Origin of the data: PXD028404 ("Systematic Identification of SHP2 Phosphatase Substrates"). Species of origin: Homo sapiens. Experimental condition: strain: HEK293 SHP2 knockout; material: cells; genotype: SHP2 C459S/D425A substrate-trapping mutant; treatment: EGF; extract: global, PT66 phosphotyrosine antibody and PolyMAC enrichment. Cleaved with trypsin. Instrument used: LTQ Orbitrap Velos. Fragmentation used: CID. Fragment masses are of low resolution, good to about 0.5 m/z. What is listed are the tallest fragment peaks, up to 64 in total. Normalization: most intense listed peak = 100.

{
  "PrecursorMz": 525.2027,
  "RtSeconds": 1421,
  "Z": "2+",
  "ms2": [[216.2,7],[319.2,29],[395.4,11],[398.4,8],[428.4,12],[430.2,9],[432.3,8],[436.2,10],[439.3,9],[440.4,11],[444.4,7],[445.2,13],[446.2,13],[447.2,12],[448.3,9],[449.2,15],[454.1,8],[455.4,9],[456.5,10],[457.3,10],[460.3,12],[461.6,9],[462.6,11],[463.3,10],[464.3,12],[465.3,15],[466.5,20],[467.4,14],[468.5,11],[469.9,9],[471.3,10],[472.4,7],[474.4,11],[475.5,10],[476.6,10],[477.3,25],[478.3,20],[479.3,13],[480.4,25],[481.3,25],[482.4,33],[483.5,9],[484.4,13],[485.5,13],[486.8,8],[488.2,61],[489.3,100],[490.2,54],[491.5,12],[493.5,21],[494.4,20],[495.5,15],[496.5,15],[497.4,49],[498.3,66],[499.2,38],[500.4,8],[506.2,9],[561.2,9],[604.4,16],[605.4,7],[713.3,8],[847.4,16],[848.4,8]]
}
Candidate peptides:
1. SDY[+79.9663]DGIGSR, 95%
Molecular formula: C39H61N12O20P
Calculated monoisotopic mass: 1048.3863 Da
Intensity explained: 20%
Protein match: ATP-dependent RNA helicase DDX3X (DDX3X, O00571)
Organism: Homo sapiens
Observed mass: 1048.391 Da
Residues the ladder does not order: S1-D2, G7-R9
Peak annotations: 319.2 [y(3)], 432.3 [y(4)], 446.2 [b(3)], 471.3 [y(5)-H2O], 489.3 [y(5)], 561.2 [b(4)], 604.4 [y(6)], 605.4 [y(6) isotope], 713.3 [b(6)-H2O], 847.4 [y(7)], 848.4 [y(7) isotope]